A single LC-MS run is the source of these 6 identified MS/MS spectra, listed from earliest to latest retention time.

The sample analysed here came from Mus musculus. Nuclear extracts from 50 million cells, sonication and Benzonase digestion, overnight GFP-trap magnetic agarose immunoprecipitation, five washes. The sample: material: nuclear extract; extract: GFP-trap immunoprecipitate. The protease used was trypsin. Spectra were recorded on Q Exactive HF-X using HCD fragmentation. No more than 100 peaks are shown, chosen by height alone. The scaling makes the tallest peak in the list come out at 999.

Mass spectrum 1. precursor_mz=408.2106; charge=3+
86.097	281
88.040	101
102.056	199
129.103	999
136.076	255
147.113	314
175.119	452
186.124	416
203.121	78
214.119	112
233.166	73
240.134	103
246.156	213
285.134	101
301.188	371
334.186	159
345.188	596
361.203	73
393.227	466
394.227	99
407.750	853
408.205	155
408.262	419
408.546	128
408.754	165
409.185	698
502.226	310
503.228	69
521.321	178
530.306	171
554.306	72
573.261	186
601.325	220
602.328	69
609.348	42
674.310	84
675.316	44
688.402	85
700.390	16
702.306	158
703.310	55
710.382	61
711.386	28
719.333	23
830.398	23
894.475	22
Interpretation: TREDAEKFAR
ID confidence: 99%
Mods: none
Chemical formula: C51H83N17O18
Theoretical neutral mass: 1221.6102 Da
Precursor error: -0.2 ppm
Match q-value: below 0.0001
Marked peaks: 88.040 is imm(D), 102.056 is imm(E), 175.119 is y1, 246.156 is y2, 361.203 is y6^2, 393.227 is y3, 394.227 is y3+i, 502.226 is b4, 503.228 is b4+i, 521.321 is y4, 573.261 is b5, 674.310 is a6, 675.316 is a6+i, 702.306 is b6, 703.310 is b6+i, 830.398 is b7

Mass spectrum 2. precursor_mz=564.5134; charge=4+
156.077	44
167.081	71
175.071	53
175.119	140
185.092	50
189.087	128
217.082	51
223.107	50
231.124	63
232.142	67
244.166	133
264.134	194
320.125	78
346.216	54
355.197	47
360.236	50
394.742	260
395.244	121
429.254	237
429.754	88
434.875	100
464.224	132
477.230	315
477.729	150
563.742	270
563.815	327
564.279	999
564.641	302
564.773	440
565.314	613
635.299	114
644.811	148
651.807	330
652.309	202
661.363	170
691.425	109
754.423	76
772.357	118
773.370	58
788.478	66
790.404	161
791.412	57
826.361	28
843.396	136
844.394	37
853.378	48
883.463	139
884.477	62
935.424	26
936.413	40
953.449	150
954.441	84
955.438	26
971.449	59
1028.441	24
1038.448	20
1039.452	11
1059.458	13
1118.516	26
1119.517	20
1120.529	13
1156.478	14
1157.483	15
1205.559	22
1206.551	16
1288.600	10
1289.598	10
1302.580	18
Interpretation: SEKHLENDPSFQAHDTSGQK
ID confidence: 90%
Mods: none
Chemical formula: C94H143N29O36
Theoretical neutral mass: 2254.0251 Da
Precursor error: -0.2 ppm
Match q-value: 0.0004
Marked peaks: 167.081 is int. PS-18, 185.092 is int. PS, 189.087 is a2, 217.082 is b2, 434.875 is y12^3, 464.224 is b4-18, 477.230 is y9-18^2, 477.729 is y9-18^2+i, 635.299 is y6, 651.807 is y12^2, 652.309 is y12^2+i, 772.357 is y7, 826.361 is y8-17, 843.396 is y8, 844.394 is y8+i, 935.424 is b8-18, 936.413 is b8-17, 954.441 is y9-17, 955.438 is y9-17+i, 971.449 is y9, 1118.516 is y10, 1119.517 is y10+i, 1120.529 is y10+2i, 1205.559 is y11

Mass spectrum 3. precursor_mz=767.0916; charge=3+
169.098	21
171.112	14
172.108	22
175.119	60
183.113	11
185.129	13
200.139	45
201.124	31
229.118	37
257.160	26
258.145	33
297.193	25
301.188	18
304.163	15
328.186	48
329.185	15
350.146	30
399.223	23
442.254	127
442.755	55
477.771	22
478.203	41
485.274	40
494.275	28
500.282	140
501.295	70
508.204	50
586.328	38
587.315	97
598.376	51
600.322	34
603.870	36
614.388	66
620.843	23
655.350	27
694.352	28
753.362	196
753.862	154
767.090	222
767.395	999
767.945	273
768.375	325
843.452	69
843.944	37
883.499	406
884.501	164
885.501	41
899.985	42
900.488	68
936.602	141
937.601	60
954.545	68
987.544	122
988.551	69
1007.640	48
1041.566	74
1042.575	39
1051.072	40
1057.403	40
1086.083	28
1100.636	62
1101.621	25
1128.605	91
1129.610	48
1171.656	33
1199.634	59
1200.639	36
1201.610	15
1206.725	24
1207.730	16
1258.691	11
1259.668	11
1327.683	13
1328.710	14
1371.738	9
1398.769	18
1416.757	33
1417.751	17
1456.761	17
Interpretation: KATSLLTQSGLASSAPAKSPGAQK
ID confidence: 99%
Mods: none
Chemical formula: C98H171N29O34
Theoretical neutral mass: 2298.2543 Da
Precursor error: -0.6 ppm
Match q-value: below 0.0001
Marked peaks: 169.098 is int. AP, 171.112 is int. GL, 183.113 is b2-17, 185.129 is int. LA, 200.139 is b2, 201.124 is int. SL, 257.160 is y2-18, 258.145 is y2-17, 297.193 is int. PAK, 301.188 is b3, 329.185 is y3-17, 442.254 is y9^2, 442.755 is y9^2+i, 477.771 is y10^2, 485.274 is b10-18^2, 494.275 is b10^2, 500.282 is y5, 501.295 is b5, 586.328 is b12^2, 587.315 is y6, 600.322 is y13^2, 614.388 is b6, 620.843 is b13-18^2, 767.090 is precursor^3, 843.452 is y18^2, 883.499 is y9, 884.501 is y9+i, 885.501 is y9+2i, 899.985 is y19^2, 900.488 is b19^2, 954.545 is y10, 987.544 is b10, 988.551 is b10+i, 1041.566 is y11, 1042.575 is y11+i, 1086.083 is y23^2, 1100.636 is b11, 1128.605 is y12, 1129.610 is y12+i, 1171.656 is b12, 1199.634 is y13, 1200.639 is y13+i, 1258.691 is b13, 1328.710 is b14-17, 1398.769 is b15-18, 1416.757 is b15, 1417.751 is b15+i, 1456.761 is y16

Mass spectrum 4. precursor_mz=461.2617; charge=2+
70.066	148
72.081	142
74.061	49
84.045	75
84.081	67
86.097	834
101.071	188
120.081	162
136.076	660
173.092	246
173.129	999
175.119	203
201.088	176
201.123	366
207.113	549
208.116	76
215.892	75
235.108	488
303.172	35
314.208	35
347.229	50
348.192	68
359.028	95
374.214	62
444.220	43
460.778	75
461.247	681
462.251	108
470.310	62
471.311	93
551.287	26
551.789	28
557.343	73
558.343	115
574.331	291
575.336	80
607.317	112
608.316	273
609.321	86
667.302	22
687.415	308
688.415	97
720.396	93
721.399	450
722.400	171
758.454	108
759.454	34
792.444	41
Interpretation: YALISAQR
ID confidence: 99%
Mods: none
Chemical formula: C41H68N12O12
Theoretical neutral mass: 920.5080 Da
Precursor error: +1.0 ppm
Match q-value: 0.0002
Marked peaks: 84.045 is imm(Q-17), 86.097 is imm(L/I), 101.071 is imm(Q), 136.076 is imm(Y), 173.129 is int. IS-28, 175.119 is y1, 201.123 is int. IS, 207.113 is a2, 208.116 is a2+i, 235.108 is b2, 314.208 is int. LIS, 348.192 is b3, 374.214 is y3, 444.220 is y4-17, 574.331 is y5, 575.336 is y5+i, 687.415 is y6, 688.415 is y6+i, 758.454 is y7, 759.454 is y7+i

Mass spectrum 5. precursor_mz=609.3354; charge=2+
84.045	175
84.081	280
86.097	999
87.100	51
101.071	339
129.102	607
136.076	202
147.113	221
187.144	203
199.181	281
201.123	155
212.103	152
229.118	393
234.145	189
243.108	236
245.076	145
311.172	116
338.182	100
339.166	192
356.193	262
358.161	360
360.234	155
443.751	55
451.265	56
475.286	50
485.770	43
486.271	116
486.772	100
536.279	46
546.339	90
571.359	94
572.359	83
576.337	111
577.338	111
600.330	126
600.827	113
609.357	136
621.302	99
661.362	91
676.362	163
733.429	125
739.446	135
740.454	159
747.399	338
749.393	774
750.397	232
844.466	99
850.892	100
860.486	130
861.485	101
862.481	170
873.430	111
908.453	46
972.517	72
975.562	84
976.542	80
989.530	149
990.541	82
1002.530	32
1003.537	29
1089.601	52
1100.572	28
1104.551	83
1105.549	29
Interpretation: QNLIPFRDSK
ID confidence: 99%
Mods: none
Chemical formula: C54H88N16O16
Theoretical neutral mass: 1216.6564 Da
Precursor error: -0.1 ppm
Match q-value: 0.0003
Marked peaks: 84.045 is imm(Q-17), 84.081 is imm(K-17), 86.097 is imm(L/I), 87.100 is imm(L/I)+i, 101.071 is a1, 129.102 is y1-18, 147.113 is y1, 234.145 is y2, 243.108 is b2, 338.182 is b3-18, 339.166 is b3-17, 356.193 is b3, 451.265 is b4-18, 536.279 is b9^2, 600.330 is precursor-18^2, 600.827 is precursor-18^2+i, 749.393 is y6, 750.397 is y6+i, 844.466 is y7-18, 862.481 is y7, 975.562 is y8, 1089.601 is y9

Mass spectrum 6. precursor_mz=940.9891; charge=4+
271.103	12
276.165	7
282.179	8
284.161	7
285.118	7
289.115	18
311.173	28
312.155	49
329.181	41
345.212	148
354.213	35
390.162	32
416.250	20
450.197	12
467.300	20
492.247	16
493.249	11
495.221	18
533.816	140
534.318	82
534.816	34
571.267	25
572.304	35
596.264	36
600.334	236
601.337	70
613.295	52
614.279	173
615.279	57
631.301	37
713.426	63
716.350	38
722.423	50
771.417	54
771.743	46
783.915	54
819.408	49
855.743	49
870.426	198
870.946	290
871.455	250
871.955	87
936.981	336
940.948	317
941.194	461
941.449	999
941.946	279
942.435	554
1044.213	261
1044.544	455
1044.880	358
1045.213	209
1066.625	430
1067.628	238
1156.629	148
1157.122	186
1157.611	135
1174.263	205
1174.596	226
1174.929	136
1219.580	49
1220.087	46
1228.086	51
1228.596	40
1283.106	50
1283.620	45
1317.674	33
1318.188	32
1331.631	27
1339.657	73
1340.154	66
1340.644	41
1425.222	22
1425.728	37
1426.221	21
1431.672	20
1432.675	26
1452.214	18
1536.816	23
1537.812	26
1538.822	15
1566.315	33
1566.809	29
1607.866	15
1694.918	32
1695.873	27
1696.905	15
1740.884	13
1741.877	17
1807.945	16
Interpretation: QLSSNTPALSQNHAPQAHALSANDQLPQKLPSAPTK
ID confidence: 90%
Mods: none
Chemical formula: C161H262N50O54
Theoretical neutral mass: 3759.9292 Da
Precursor error: -0.5 ppm
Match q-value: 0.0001
Marked peaks: 271.103 is int. SSN-18, 282.179 is int. PAL, 289.115 is int. SSN, 311.173 is b3-18, 312.155 is b3-17, 329.181 is b3, 345.212 is y3, 354.213 is int. PQK, 390.162 is int. SSNT, 416.250 is y4, 467.300 is int. LPQK, 533.816 is y10^2, 534.318 is y10^2+i, 534.816 is y10^2+2i, 600.334 is y6, 601.337 is y6+i, 613.295 is b6-18, 614.279 is b6-17, 615.279 is b6-17+i, 631.301 is b6, 713.426 is y7, 716.350 is b14-18^2, 771.417 is y22^3, 1044.213 is y30^3, 1044.544 is y30^3+i, 1044.880 is y30^3+2i, 1045.213 is y30^3+3i, 1066.625 is y10, 1067.628 is y10+i, 1156.629 is y22^2, 1157.122 is y22^2+i, 1283.106 is b25-17^2, 1317.674 is y25^2, 1339.657 is b26-17^2, 1340.154 is b26-17^2+i, 1425.222 is y27^2, 1425.728 is y27^2+i, 1426.221 is y27^2+2i, 1431.672 is b14-18, 1432.675 is b14-17, 1452.214 is b28-17^2, 1536.816 is y14, 1537.812 is y14+i, 1538.822 is y14+2i, 1607.866 is y15, 1694.918 is y16, 1807.945 is b35^2